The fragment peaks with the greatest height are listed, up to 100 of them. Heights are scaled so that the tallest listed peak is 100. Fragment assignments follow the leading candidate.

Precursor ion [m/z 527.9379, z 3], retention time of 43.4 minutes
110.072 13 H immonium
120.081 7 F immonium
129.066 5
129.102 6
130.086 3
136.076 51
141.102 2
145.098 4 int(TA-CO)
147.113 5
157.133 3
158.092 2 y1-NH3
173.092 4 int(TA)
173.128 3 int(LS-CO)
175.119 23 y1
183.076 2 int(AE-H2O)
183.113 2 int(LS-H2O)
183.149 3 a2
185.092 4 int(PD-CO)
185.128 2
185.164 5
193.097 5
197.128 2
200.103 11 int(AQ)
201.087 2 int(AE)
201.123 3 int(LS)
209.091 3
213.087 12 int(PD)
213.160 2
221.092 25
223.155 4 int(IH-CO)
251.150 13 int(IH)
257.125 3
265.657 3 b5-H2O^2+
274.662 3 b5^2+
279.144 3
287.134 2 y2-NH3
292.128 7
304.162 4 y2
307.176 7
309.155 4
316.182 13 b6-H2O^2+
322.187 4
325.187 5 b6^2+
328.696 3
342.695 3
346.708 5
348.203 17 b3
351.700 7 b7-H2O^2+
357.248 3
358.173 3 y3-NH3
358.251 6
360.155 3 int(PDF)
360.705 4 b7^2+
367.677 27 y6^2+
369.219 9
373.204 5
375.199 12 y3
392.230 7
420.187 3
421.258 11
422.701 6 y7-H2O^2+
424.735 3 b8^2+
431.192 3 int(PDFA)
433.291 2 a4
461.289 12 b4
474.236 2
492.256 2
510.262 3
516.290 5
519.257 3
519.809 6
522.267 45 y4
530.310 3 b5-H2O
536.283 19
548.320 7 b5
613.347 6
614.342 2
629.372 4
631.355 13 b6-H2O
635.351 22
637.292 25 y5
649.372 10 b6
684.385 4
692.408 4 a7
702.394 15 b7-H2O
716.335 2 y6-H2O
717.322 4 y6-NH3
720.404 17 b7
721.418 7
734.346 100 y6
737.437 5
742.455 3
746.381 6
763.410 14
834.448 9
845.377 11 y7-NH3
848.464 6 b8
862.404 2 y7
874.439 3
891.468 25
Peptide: PIHLSTAQPDFAER - near certain
Mods: none
Cleavages seen: 11 of 13
Species: Paracoccus denitrificans
Observed mass: 1580.792 Da

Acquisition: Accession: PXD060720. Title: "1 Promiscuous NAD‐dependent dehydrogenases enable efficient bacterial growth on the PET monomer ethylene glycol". This one is from Paracoccus denitrificans SD1. Recorded for this sample: material: cells. Digestion enzyme: trypsin. Recorded with HCD fragmentation (instrument: Orbitrap Exploris 480).